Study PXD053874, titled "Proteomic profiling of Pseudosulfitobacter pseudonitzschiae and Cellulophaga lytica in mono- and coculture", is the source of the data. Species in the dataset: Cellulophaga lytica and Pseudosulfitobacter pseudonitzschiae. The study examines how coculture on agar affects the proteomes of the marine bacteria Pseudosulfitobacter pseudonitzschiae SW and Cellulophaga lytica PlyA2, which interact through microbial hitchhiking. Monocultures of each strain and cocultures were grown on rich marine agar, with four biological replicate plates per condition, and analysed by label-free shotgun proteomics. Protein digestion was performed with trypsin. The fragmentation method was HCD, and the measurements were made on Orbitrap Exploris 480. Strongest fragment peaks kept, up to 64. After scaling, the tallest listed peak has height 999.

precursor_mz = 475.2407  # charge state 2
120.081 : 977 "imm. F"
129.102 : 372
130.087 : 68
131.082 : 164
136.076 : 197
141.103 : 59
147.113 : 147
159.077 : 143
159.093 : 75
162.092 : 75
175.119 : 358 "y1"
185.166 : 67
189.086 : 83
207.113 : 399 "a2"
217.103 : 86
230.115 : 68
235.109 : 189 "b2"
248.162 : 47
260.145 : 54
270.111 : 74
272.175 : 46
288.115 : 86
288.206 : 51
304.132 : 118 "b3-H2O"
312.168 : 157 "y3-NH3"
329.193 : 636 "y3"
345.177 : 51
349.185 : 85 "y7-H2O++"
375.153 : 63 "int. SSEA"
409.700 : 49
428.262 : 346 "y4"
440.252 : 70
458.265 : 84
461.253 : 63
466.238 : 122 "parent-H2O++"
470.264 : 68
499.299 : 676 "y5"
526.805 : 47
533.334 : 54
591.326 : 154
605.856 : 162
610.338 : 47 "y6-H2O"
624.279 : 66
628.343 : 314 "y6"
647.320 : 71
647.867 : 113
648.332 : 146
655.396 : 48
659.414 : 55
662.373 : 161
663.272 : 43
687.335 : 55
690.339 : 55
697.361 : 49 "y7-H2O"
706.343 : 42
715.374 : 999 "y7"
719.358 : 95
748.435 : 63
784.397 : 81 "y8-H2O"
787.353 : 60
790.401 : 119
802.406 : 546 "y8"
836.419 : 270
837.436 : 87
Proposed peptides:
* FSSEAVPGR, probability 99%
Mods: none
Share of listed intensity explained: 59%
Bonds covered: 7 of 8
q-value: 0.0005
Protein's organism: Cellulophaga lytica
Neutral mass: 948.467 Da
Specificity: one end was not made by the enzyme